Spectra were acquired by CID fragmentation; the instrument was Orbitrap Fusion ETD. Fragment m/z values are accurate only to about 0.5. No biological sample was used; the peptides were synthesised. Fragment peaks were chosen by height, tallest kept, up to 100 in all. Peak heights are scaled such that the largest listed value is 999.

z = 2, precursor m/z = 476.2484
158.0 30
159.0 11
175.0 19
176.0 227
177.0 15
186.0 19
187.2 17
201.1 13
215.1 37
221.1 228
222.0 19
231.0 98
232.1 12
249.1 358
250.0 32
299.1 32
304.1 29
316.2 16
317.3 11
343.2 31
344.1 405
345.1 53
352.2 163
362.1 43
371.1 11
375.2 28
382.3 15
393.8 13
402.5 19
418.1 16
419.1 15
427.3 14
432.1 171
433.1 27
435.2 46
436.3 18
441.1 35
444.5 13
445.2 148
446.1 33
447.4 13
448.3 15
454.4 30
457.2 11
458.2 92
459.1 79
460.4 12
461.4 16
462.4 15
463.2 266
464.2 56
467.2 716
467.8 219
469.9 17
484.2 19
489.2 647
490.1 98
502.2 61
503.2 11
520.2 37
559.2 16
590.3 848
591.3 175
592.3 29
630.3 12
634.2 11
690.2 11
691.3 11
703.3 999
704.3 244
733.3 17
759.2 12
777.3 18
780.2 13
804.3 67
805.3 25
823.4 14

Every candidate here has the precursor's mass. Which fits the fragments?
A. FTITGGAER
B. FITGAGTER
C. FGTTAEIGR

Best fit: A
Matched b and y fragment ions: 15 for A, 12 for B and 6 for C.

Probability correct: 99%
Assigned peaks:
- y2+, 304.1
- y3+, 375.2
- y4+, 432.1
- y5+, 489.2
- y6+, 590.3
- y7+, 703.3
- y7++, 352.2
- y8+, 804.3
- b2+, 249.1
- b3+, 362.1
- b4+, 463.2
- b5+, 520.2
- y1-NH3+, 158.0
- b2-H2O+, 231.0
- b3-H2O+, 344.1
- b4-H2O+, 445.2
- b5-H2O+, 502.2
- a2+, 221.1
- a4+, 435.2
- parent-H2O++, 467.2
- y4+ isotope, 433.1
- b4-H2O+ isotope, 446.1
- b4+ isotope, 464.2
- y5+ isotope, 490.1
- b5-H2O+ isotope, 503.2
- y6+ isotope, 591.3
- y7+ isotope, 704.3
- y8+ isotope, 805.3